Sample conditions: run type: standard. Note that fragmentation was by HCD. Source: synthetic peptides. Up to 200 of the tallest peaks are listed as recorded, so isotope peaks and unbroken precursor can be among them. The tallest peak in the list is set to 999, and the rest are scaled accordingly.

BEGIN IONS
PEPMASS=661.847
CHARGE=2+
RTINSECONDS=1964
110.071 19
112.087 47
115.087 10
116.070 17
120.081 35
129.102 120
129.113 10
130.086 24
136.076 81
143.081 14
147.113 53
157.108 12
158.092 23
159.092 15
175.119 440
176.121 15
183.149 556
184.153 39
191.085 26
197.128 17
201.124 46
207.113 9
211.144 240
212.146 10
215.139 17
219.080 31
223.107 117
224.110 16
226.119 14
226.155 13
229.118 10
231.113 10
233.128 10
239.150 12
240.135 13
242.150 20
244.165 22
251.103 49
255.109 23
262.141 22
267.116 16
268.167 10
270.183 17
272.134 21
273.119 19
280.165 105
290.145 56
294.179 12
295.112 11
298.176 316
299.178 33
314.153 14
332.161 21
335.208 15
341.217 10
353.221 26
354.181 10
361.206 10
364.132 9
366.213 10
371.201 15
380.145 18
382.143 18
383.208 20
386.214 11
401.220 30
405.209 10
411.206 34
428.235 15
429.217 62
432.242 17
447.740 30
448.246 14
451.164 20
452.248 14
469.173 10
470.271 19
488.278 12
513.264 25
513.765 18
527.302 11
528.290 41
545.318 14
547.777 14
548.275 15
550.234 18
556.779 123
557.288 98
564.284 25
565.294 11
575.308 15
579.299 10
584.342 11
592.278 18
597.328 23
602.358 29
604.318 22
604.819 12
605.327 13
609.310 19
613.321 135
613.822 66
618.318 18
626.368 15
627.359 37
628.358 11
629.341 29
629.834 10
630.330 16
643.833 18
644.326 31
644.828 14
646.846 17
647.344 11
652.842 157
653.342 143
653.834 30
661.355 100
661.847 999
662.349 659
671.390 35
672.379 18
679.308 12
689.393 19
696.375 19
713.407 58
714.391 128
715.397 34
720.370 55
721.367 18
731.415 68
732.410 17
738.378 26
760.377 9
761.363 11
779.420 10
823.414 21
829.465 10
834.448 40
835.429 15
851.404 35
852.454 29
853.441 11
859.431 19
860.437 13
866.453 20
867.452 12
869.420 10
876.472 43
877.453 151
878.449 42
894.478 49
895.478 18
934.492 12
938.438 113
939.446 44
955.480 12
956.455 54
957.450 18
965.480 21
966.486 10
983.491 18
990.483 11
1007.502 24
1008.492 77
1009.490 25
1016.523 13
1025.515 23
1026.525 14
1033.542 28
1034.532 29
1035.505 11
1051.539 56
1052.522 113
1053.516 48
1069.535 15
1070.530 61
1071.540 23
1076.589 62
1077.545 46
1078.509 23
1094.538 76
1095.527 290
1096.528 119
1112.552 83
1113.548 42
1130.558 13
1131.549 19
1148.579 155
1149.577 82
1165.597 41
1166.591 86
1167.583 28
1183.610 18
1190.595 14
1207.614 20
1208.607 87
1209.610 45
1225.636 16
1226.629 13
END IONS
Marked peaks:
- R-17 immonium, 112.087
- R immonium, 129.113
- Y immonium, 136.076
- y1-18, 157.108
- y1-17, 158.092
- y1, 175.119
- y1 iso1, 176.121
- a2, 183.149
- a2 iso1, 184.153
- int SM-28, 191.085
- int LS, 201.124
- b2, 211.144
- b2 iso1, 212.146
- int SM, 219.080
- int YS-28, 223.107
- int YS-28 iso1, 224.110
- int YS, 251.103
- int MY-28, 267.116
- a3, 270.183
- y2-18, 272.134
- y2-17, 273.119
- b3-18, 280.165
- y2, 290.145
- int MY, 295.112
- b3, 298.176
- b3 iso1, 299.178
- int LSM-18, 314.153
- int LSM, 332.161
- int SMY-18, 364.132
- y6^2, 366.213
- int VRD, 371.201
- int SMY, 382.143
- a4, 401.220
- b4-18, 411.206
- y3-18, 428.235
- b4, 429.217
- y7^2, 447.740
- y7^2 iso1, 448.246
- int SMYS, 469.173
- int VVRD, 470.271
- y8^2, 513.264
- y8^2 iso1, 513.765
- y4-18, 527.302
- y4-17, 528.290
- y4, 545.318
- y9-18^2, 547.777
- y9-18^2 iso1, 548.275
- y9^2, 556.779
- a5, 564.284
- b5, 592.278
- y10-18^2, 604.318
- y10-18^2 iso1, 604.819
- y10^2, 613.321
- y10^2 iso1, 613.822
- y5-18, 626.368
- y5-17, 627.359
- y5-17 iso1, 628.358
- prec-18^2, 652.842
- prec-18^2 iso1, 653.342
- prec^2, 661.847
- prec^2 iso1, 662.349
- b6, 679.308
- y6-18, 713.407
- y6-17, 714.391
- y6-17 iso1, 715.397
- y6, 731.415
- b8-18, 859.431
- b8-18 iso1, 860.437
- y7-18, 876.472
- b8, 877.453
- b8 iso1, 878.449
- y7, 894.478
- y7 iso1, 895.478
- y8-18, 1007.502
- y8-17, 1008.492
- y8-17 iso1, 1009.490
- b9-17, 1016.523
- y8, 1025.515
- y8 iso1, 1026.525
- b9, 1033.542
- y9-18, 1094.538
- y9-17, 1095.527
- y9-17 iso1, 1096.528
- y9, 1112.552
- y9 iso1, 1113.548
- b10-18, 1130.558
- b10-17, 1131.549
- b10, 1148.579
- b10 iso1, 1149.577
- y10-18, 1207.614
- y10-17, 1208.607
- y10-17 iso1, 1209.610
- y10, 1225.636
- y10 iso1, 1226.629
Likeliest peptide: PLSMYSVVRDR (confidence 0.99)
Modified residues: none | Chemical formula: C57H95N17O17S | Neutral mass: 1321.679 Da